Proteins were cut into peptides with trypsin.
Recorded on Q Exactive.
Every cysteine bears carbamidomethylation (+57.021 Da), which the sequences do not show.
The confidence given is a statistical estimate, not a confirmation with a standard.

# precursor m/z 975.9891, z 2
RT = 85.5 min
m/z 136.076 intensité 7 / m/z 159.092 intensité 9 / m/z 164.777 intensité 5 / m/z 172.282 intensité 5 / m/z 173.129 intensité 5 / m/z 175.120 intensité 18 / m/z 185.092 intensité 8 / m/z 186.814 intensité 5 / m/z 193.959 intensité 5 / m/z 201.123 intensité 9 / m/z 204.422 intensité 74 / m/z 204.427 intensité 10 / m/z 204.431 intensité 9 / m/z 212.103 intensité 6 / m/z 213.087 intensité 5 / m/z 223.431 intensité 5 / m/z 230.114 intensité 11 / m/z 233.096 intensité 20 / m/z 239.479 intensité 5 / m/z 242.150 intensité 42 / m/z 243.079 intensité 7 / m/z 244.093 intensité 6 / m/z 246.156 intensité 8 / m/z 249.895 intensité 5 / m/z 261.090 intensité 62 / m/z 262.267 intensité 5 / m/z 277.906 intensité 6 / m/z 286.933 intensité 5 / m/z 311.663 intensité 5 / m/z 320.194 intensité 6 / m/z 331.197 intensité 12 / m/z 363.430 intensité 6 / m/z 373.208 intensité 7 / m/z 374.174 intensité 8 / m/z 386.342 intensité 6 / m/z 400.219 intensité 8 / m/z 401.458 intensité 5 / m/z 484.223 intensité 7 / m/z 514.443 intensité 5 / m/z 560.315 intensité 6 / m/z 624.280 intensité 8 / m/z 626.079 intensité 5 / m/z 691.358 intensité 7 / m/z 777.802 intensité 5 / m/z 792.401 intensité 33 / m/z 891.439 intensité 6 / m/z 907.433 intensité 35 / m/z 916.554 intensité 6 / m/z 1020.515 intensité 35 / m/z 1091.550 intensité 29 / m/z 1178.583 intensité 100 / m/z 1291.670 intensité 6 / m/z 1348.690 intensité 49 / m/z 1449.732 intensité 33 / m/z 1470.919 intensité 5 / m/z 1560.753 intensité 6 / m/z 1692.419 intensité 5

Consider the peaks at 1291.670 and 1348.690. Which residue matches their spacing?
That is a gap of 57.020, so it matches glycine (G) (residue mass 57.021).

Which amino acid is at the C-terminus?
R = arginine.

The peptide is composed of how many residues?
It contains 18 residues.

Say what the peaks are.
y1 +R	175.120
y2 +A	246.156
y5 +NSI	560.315
y6 +M	691.358
y7 +T	792.401
y8 +D	907.433
y9 +I	1020.515
y10 +A	1091.550
y11 +S	1178.583
y12 +I	1291.670
y13 +G	1348.690
y14 +T	1449.732
b2 +EM	261.090
b3 +I	374.174
b2-H2O	243.079
b4-H2O	484.223
a2	233.096
internal IS-CO	173.129
internal IS	201.123
internal QT-H2O	212.103
internal QT	230.114
internal IQ	242.150
internal IQTG	400.219

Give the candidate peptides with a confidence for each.
EMIQTGISAIDTMNSIAR (confident)

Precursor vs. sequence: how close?
A theoretical m/z of 975.9848 puts the error at +4.4 ppm.

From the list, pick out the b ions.
b2 and b3.

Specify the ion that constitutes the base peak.
m/z 1178.583 corresponds to y11, i.e. the last 11 residues (SAIDTMNSIAR), charge 1+.

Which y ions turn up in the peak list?
y1, y2, y5, y6, y7, y8, y9, y10, y11, y12, y13 and y14.